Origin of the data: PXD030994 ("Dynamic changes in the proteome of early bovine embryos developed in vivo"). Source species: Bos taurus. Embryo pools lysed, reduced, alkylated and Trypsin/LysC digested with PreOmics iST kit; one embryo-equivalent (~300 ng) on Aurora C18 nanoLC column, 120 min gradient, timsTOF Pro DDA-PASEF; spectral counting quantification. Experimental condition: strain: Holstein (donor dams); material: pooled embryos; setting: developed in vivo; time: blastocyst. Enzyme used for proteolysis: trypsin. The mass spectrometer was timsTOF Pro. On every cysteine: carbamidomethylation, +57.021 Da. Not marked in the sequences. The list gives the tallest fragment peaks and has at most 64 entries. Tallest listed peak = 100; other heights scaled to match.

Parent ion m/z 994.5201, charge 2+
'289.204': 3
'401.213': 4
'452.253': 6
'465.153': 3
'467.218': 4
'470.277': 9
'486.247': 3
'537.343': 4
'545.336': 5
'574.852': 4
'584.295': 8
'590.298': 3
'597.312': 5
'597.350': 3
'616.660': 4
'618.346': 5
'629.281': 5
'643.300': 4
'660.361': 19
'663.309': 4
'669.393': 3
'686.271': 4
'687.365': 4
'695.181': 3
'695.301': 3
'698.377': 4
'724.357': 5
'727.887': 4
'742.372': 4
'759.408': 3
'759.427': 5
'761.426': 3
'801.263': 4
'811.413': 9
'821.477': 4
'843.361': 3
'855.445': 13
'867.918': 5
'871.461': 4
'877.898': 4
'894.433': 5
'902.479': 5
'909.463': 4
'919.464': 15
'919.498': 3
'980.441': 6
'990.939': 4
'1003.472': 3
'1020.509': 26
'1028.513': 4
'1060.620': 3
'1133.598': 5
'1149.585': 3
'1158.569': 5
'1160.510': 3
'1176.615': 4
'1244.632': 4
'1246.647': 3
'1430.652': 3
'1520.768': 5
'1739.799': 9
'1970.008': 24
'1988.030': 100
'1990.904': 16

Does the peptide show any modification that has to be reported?
No reportable modification.

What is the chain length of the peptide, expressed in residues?
The peptide is 19 residues long.

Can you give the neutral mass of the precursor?
The m/z less the proton mass (1.00728), all multiplied by 2, is 1987.026 Da.

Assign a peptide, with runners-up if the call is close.
- GLAQVDGTLITCVDSGILR | 99%

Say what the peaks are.
545.336 (y5), 660.361 (y6), 759.427 (y7), 919.464 (y8), 1020.509 (y9), 1133.598 (y10), 1246.647 (y11), 909.463 (y17²⁺), 584.295 (b6), 742.372 (b8), 855.445 (b9), 1003.472 (y9-NH3), 452.253 (b5-NH3), 724.357 (b8-H2O), 1988.030 (precursor)

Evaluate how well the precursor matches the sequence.
theoretical_mz=994.5277; error=-7.6 ppm.

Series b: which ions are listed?
b6, b8 and b9.